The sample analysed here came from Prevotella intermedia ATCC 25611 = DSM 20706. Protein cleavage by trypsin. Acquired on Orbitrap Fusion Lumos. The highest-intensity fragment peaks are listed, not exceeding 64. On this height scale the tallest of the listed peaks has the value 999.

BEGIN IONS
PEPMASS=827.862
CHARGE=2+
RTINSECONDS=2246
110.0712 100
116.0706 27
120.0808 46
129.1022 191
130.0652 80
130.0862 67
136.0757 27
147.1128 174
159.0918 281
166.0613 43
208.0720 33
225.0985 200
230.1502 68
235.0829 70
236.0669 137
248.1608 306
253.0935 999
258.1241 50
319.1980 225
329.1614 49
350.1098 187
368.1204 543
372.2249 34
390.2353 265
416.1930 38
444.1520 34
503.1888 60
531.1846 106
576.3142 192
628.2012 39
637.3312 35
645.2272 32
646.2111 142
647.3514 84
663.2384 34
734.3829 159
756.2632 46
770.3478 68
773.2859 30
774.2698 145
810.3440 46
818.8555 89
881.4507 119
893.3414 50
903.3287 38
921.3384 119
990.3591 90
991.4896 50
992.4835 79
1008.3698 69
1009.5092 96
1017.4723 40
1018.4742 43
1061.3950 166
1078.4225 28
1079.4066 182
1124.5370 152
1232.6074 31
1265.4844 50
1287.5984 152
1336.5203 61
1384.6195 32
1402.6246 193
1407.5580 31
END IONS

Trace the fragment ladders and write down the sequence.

The neutral mass of the precursor (m/z 827.862, 2+) is 1653.709 Da.

y ions, from the C-terminus, starting at water plus a proton (19.018):
y1 147.1128: +128.0950 = K
y2 248.1608: +101.0480 = T
y3 319.1980: +71.0372 = A
y4 390.2353: +71.0373 = A
y5 576.3142: +186.0789 = W
y6 647.3514: +71.0372 = A
y7 734.3829: +87.0315 = S
y8 881.4507: +147.0678 = F
y9 1009.5092: +128.0585 = Q
y10 1124.5370: +115.0278 = a mass that would fit D
y11 1287.5984: +163.0614 = Y
y12 1402.6246: +115.0262 = D
Remaining mass between the last y ion and MH+: 252.09 = possibly D + H (order not shown)

In the b series, reading runs from the N-terminus and begins at a proton (1.007):
b2 253.0935: +252.0862 = possibly D + H (order not shown)
b3 368.1204: +115.0269 = D
b4 531.1846: +163.0642 = Y
b5 646.2111: +115.0265 = a mass that would fit D
b6 774.2698: +128.0587 = Q
b7 921.3384: +147.0686 = F
b8 1008.3698: +87.0314 = S
b9 1079.4066: +71.0368 = A
b10 1265.4844: +186.0778 = W
b11 1336.5203: +71.0359 = A
b12 1407.5580: +71.0377 = A
Whole peptide (MH+, less water) minus the last b ion: 229.15 = possibly K + T (order not shown)

Combined: [gap 252.0862]DY[gap 115.0265]QFSAWAATK. These steps give only the mass of each gap.

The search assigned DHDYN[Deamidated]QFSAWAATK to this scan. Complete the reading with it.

252.0862 = DH (calculated 252.086)
115.0265 = N[Deamidated] (calculated 115.027)
The whole peptide comes to 1653.706 Da, against 1653.709 measured.

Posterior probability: 99%
Identified fragments:
| m/z | ion |
|---|---|
| 110.07 | imm(H) |
| 120.08 | imm(F) |
| 129.10 | y1-H2O |
| 130.09 | y1-NH3 |
| 136.08 | imm(Y) |
| 147.11 | y1 |
| 159.09 | imm(W) |
| 225.10 | a2 |
| 230.15 | y2-H2O |
| 235.08 | b2-H2O |
| 248.16 | y2 |
| 253.09 | b2 |
| 258.12 | internal AW |
| 319.20 | y3 |
| 329.16 | internal AWA |
| 350.11 | b3-H2O |
| 368.12 | b3 |
| 372.22 | y4-H2O |
| 390.24 | y4 |
| 416.19 | internal SAWA |
| 503.19 | a4 |
| 531.18 | b4 |
| 576.31 | y5 |
| 628.20 | b5-H2O |
| 646.21 | b5 |
| 647.35 | y6 |
| 734.38 | y7 |
| 756.26 | b6-H2O |
| 770.35 | y13++ |
| 774.27 | b6 |
| 818.86 | parent-H2O++ |
| 881.45 | y8 |
| 893.34 | a7 |
| 903.33 | b7-H2O |
| 921.34 | b7 |
| 990.36 | b8-H2O |
| 992.48 | y9-NH3 |
| 1008.37 | b8 |
| 1009.51 | y9 |
| 1061.40 | b9-H2O |
| 1079.41 | b9 |
| 1124.54 | y10 |
| 1265.48 | b10 |
| 1287.60 | y11 |
| 1336.52 | b11 |
| 1384.62 | y12-H2O |
| 1402.62 | y12 |
| 1407.56 | b12 |